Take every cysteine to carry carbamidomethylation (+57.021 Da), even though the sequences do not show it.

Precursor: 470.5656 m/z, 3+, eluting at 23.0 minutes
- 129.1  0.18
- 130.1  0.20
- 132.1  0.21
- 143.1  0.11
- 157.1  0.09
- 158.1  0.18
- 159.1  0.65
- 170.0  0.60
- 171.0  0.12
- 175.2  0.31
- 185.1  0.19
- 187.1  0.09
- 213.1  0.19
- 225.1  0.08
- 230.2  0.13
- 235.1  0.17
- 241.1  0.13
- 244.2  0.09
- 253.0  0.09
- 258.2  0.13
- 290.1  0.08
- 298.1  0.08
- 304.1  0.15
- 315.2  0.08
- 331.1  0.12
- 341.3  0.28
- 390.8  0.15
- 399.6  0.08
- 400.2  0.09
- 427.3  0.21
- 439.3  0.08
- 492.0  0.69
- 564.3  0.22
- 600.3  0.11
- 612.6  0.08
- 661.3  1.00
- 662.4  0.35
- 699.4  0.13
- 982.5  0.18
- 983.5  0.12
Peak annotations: {"175.2": "y1", "290.1": "y2", "427.3": "y3", "564.3": "y4", "661.3": "y5", "331.1": "y5++", "399.6": "y6++", "982.5": "y8", "492.0": "y8++", "612.6": "y11++", "258.2": "b2", "315.2": "b3", "157.1": "y1-H2O", "390.8": "y6-H2O++", "230.2": "a2", "158.1": "y1-NH3 or b3++", "159.1": "W immonium", "662.4": "y5 13C"}
Best candidate: WAGLPSHPHHDR
How sure: firm
Other contenders: none found
Precursor mass error: +0.1 ppm
Share of listed intensity explained: 57%
Bonds covered: 10 of 11
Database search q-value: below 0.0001
Source protein: O-acetylhomoserine/O-acetylserine sulfhydrylase (MSMEI_0232, I7FCS7)
Residues the ladder does not order: P5-S6

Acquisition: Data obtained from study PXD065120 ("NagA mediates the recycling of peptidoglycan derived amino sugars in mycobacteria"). The sample derives from Mycolicibacterium smegmatis. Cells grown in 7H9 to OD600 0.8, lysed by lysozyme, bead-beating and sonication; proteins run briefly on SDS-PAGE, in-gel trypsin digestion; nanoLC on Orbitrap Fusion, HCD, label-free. Experimental condition: material: whole cells; medium: Middlebrook 7H9; time: mid-exponential phase (OD600 0.8); genotype: nagA deletion mutant. Digest: trypsin. Which instrument? Orbitrap Fusion. Low-resolution MS/MS; allow 0.5 m/z on fragment masses.